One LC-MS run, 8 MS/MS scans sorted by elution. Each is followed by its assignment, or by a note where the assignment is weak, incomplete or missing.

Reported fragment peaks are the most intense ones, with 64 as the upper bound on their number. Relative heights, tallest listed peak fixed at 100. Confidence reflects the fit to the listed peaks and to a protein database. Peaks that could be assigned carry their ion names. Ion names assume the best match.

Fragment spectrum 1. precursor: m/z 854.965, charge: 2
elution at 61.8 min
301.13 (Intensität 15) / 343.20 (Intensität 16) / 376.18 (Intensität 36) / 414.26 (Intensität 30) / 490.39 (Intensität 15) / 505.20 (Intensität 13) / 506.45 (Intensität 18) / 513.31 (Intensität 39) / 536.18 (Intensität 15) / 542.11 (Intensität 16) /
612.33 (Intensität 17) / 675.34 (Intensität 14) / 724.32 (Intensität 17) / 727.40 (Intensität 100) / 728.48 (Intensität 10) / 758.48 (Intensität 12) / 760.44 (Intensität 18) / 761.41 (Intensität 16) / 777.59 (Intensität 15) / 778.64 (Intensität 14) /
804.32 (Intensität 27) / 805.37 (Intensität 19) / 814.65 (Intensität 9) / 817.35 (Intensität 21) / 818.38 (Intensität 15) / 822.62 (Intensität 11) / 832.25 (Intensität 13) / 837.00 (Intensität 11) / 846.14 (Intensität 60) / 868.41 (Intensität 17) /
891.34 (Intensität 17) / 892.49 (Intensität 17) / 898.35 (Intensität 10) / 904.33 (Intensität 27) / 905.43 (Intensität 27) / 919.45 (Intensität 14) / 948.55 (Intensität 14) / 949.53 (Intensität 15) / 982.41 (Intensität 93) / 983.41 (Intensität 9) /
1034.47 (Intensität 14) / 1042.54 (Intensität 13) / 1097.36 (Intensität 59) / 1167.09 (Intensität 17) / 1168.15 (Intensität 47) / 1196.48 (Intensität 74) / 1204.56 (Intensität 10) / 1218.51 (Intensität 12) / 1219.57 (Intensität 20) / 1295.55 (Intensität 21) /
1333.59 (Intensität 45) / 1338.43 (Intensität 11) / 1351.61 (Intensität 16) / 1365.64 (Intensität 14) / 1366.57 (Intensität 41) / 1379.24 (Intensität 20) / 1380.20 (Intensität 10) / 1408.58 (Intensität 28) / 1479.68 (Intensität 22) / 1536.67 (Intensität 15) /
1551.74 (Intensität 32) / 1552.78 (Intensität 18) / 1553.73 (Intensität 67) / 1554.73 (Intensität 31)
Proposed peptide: none found
Measured neutral mass: 1707.915 Da

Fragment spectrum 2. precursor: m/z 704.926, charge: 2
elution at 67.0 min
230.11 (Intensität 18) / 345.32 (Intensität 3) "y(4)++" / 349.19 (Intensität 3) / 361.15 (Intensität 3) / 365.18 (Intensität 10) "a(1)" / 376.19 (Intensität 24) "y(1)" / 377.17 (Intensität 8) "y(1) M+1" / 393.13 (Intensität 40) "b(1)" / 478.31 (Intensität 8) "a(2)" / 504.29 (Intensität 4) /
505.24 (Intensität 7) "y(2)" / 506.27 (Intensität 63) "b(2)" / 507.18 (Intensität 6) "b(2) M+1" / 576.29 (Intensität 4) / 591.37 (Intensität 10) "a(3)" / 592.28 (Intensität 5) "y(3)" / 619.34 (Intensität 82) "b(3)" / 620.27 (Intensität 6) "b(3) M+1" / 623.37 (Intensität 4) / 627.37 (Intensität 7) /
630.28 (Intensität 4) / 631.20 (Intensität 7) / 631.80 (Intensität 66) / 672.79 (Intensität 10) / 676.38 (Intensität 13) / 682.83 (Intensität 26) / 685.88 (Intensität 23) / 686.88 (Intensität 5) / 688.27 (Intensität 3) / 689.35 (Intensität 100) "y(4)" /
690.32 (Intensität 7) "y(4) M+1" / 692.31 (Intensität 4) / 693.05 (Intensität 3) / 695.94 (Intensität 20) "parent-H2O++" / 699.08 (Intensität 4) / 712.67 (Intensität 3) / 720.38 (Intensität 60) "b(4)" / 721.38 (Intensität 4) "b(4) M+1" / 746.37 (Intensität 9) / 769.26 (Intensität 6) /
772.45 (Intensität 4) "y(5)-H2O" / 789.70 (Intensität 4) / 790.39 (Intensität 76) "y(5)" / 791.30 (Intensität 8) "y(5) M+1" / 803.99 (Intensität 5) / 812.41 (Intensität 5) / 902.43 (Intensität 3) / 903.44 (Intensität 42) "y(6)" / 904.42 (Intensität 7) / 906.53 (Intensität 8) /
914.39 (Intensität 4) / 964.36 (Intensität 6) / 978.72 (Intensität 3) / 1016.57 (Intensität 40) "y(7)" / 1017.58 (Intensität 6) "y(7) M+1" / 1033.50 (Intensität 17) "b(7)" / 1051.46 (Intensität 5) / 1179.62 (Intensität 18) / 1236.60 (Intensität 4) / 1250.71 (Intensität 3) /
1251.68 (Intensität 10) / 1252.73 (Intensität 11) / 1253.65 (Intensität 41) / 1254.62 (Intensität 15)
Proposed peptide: [TMT6plex]-YLITPSEK[TMT6plex] (0.99)
PTMs: a TMT 6/10/11-plex tag on the N-terminus and a TMT 6/10/11-plex tag on K8; Protein: Syntaxin-binding protein 1 (STXBP1, P61764); Residues: 75-82; Measured neutral mass: 1407.837 Da; Cleavage: one end was not made by the enzyme; Stretches of unproven order: none

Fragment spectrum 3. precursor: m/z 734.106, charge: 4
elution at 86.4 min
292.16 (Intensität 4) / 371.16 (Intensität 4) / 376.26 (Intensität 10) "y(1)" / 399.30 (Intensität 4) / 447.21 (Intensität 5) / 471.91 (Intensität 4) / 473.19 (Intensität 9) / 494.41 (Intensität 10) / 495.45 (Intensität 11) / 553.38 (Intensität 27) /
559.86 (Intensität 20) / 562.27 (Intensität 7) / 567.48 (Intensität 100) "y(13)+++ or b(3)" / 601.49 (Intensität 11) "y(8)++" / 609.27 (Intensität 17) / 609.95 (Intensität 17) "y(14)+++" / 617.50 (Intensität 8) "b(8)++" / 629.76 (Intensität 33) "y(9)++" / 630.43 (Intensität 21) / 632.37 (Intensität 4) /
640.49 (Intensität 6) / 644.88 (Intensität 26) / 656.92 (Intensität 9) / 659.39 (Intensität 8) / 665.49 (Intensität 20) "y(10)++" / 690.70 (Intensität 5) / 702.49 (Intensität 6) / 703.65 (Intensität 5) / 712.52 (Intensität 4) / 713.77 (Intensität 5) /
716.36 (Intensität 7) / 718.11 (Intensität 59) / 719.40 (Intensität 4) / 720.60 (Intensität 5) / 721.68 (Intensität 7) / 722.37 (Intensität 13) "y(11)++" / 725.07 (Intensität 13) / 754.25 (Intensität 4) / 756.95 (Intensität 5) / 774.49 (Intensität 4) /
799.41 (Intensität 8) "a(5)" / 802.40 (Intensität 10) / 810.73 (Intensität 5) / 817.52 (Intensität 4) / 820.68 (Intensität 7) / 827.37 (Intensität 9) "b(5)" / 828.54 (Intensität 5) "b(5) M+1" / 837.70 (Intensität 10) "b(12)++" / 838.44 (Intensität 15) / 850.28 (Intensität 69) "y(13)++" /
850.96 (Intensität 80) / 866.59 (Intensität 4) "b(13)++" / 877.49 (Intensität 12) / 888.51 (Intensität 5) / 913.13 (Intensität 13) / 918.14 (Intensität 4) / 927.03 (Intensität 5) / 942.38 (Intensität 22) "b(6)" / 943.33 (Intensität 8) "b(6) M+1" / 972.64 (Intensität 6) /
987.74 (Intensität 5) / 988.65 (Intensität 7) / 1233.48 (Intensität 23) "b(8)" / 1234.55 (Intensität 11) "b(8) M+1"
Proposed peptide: [TMT6plex]-SYSPYDYQPC[Carbamidomethyl]LAGPNQDFHSK[TMT6plex] selected as M+1 (0.85)
PTMs: a TMT 6/10/11-plex tag on the N-terminus, carbamidomethylation on C10 and a TMT 6/10/11-plex tag on K21; Protein: Tensin-1 (TNS1, Q9HBL0); Residues: 917-937; Measured neutral mass: 2932.395 Da (M+1 peak); Stretches of unproven order: S1-Y5, P9-C10, P14-S20

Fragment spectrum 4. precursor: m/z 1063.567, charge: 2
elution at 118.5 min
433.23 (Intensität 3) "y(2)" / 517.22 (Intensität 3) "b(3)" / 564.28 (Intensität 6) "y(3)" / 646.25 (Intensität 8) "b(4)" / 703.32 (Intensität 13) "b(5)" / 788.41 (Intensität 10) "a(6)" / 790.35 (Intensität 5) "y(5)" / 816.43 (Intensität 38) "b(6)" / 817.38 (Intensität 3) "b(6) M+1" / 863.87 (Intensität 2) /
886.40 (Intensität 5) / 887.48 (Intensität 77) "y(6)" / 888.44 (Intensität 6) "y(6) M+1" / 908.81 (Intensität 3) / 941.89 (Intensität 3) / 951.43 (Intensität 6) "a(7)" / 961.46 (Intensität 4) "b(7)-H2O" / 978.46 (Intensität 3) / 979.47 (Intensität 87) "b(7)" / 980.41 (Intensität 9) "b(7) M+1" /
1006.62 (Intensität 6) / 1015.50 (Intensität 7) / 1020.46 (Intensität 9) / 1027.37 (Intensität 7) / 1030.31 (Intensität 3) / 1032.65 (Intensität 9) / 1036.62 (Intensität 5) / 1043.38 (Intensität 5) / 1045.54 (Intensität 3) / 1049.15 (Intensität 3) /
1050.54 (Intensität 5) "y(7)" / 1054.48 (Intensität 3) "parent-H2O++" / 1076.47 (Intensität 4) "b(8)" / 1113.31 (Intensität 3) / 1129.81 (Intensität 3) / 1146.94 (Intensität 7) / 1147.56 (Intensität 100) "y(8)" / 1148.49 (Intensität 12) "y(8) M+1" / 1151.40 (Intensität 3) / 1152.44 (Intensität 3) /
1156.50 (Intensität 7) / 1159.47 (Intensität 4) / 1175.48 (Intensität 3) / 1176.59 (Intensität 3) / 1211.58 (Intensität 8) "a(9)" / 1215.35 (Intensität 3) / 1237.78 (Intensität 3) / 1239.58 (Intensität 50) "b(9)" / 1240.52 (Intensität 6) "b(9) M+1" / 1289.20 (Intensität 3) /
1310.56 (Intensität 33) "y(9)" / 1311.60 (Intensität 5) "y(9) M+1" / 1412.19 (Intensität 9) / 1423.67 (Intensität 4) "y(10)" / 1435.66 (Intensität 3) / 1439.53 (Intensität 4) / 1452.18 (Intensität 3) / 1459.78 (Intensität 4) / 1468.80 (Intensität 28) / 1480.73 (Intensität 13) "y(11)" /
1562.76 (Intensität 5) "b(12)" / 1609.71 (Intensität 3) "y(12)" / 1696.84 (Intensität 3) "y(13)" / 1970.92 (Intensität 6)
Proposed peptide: [TMT6plex]-SLSEGLYPYPPEMGK[TMT6plex] (0.99)
PTMs: a TMT 6/10/11-plex tag on the N-terminus and a TMT 6/10/11-plex tag on K15; Protein: Tensin-2 (TNS2, Q63HR2); Residues: 646-660; Measured neutral mass: 2125.119 Da; Stretches of unproven order: S1-L2, P11-E12, G14-K15

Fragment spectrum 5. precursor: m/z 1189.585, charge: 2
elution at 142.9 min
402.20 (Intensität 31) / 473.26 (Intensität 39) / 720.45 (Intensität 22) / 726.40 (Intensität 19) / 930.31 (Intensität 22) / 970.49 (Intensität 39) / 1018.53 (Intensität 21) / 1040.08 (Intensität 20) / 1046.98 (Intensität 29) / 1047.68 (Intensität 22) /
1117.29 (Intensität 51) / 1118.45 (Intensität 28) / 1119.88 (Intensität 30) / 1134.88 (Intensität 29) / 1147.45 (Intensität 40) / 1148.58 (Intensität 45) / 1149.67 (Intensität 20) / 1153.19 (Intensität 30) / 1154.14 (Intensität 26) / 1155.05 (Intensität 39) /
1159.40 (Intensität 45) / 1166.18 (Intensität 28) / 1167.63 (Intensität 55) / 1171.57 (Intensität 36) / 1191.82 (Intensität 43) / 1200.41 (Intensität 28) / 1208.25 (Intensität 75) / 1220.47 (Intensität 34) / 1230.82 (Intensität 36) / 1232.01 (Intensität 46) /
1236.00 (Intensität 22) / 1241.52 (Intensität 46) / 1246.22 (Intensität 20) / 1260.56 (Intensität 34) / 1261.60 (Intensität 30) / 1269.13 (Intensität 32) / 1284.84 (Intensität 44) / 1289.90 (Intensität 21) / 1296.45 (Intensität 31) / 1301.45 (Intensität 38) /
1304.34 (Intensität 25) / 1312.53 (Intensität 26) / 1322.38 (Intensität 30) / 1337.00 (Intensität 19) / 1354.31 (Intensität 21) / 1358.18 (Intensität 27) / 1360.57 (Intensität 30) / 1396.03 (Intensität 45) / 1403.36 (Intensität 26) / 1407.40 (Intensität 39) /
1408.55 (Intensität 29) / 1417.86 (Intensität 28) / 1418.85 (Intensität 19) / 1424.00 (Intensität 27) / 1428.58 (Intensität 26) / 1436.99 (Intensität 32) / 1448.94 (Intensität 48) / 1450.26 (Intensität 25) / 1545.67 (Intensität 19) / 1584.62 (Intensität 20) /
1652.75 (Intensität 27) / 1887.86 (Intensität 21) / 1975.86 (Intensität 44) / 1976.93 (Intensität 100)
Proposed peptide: no reliable match
Measured neutral mass: 2377.155 Da

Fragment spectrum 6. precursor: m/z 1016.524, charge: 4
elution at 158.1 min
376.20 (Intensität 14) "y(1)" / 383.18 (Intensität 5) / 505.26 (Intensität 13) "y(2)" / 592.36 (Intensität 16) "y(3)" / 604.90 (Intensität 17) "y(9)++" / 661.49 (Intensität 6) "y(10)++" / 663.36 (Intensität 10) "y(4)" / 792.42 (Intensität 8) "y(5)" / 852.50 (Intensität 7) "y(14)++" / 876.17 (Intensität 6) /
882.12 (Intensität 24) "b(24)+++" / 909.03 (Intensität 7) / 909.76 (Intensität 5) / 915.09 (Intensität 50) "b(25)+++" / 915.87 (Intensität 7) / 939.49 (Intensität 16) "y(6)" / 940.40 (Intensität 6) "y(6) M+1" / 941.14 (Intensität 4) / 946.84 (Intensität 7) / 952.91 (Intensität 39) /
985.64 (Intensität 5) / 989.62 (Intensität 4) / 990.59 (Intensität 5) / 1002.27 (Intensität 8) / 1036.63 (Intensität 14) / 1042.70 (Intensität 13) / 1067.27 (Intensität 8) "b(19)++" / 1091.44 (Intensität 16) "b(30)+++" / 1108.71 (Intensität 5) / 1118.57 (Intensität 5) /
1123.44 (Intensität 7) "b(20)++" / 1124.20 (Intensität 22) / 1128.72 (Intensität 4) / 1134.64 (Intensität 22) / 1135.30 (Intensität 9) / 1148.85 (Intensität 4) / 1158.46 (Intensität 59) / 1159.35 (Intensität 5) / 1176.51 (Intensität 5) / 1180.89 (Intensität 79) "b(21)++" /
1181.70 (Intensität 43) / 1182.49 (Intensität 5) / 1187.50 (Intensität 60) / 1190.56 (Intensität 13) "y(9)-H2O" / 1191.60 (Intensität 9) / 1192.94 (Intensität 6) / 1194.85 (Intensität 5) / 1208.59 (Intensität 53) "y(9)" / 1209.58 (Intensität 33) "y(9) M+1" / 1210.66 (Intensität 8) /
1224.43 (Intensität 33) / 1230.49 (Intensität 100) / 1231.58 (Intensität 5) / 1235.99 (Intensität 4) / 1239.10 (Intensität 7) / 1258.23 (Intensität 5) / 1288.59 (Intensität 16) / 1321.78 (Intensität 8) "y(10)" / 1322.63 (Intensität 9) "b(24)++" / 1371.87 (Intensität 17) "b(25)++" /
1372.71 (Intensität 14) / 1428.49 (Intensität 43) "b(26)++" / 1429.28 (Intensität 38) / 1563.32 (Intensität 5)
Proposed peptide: LGTIRPSSSVM[Oxidation]NMHEIYTVLNPGEVLPTAFEASEK[TMT6plex] (0.35); LGTIRPSSSVMNM[Oxidation]HEIYTVLNPGEVLPTAFEASEK[TMT6plex] (0.30); LGTIRP[Oxidation]SSSVMNMHEIYTVLNPGEVLPTAFEASEK[TMT6plex] (0.15)
Localization is not certain.
Protein: Tubulointerstitial nephritis antigen-like (TINAGL1, Q9GZM7); Residues: 178-212; Measured neutral mass: 4062.067 Da

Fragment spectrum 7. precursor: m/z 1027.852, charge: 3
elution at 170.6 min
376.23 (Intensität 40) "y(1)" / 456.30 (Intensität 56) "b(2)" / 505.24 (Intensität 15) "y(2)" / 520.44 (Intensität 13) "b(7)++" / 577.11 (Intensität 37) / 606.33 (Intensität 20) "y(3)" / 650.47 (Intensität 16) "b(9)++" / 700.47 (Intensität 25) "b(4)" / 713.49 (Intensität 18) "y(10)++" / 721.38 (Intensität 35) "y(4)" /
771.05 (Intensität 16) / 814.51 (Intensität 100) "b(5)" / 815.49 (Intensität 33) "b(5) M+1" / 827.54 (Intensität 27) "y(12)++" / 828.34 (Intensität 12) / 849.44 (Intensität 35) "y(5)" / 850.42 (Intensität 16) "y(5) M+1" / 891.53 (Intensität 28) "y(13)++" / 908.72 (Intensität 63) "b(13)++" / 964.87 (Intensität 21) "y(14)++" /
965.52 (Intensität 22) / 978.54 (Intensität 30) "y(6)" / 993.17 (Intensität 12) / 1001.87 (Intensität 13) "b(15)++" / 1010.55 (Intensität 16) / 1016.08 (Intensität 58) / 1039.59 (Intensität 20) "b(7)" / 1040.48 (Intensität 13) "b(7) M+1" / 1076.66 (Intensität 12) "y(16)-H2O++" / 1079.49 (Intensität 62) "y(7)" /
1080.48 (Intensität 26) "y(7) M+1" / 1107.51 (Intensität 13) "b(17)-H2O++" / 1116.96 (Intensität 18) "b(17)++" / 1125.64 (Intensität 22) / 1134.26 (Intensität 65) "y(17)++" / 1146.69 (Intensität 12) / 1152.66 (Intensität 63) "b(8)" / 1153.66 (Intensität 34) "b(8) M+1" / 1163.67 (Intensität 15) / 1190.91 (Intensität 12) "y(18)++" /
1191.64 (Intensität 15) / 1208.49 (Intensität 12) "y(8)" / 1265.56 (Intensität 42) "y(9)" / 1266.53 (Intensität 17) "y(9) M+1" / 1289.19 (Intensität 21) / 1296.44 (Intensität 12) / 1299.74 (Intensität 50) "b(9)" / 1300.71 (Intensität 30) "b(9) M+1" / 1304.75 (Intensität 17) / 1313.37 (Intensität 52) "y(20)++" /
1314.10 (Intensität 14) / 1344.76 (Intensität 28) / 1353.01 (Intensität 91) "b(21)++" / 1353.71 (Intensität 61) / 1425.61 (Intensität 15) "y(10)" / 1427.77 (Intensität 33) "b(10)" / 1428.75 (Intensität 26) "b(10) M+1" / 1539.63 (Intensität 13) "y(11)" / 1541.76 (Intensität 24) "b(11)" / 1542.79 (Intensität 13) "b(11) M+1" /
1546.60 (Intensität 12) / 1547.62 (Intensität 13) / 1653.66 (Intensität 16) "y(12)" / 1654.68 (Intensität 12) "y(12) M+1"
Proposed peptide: [TMT6plex]-LLPFNPQLFQNNC[Carbamidomethyl]GETEQDTEK[TMT6plex] selected as M+1 (0.80)
Measured neutral mass: 3080.534 Da (M+1 peak)

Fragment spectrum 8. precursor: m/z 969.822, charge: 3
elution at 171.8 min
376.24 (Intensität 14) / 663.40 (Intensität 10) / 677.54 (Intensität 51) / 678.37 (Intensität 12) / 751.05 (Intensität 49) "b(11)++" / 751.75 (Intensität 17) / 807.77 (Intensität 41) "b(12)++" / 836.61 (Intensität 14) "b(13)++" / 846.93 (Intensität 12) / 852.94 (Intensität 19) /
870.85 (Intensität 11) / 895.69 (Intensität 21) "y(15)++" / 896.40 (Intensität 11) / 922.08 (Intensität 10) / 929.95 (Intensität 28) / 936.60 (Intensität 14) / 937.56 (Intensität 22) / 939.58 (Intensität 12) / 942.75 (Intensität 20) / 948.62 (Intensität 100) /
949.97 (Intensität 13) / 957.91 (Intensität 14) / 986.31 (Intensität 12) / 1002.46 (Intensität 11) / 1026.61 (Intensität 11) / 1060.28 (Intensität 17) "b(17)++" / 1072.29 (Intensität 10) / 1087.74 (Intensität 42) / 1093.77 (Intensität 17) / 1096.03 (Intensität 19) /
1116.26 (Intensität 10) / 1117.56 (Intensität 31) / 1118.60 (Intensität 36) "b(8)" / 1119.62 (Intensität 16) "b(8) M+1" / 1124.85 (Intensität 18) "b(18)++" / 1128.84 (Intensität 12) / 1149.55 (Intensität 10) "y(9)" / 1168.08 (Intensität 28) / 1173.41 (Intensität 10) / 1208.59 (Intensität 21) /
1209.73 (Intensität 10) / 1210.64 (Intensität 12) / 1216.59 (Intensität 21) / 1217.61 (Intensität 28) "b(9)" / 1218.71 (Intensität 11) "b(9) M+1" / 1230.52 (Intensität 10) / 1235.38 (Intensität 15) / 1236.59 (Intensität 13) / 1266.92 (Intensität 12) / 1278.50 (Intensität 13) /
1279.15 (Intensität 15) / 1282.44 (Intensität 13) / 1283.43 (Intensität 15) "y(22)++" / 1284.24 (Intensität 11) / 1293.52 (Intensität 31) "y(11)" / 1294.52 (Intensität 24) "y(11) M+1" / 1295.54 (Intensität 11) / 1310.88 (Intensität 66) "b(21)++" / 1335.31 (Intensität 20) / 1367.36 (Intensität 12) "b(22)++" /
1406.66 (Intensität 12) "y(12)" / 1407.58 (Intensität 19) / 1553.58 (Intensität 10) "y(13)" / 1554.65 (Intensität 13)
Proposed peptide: [TMT6plex]-LLLN[Deamidated]GFDDVHFLGSNVM[Oxidation]EEQDLR (0.30)
Measured neutral mass: 2906.444 Da

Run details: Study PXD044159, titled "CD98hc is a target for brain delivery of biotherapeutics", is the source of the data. The biological material was derived from Homo sapiens. Digest: trypsin. Acquisition: CID on Orbitrap Fusion. Low-resolution MS/MS; allow 0.5 m/z on fragment masses.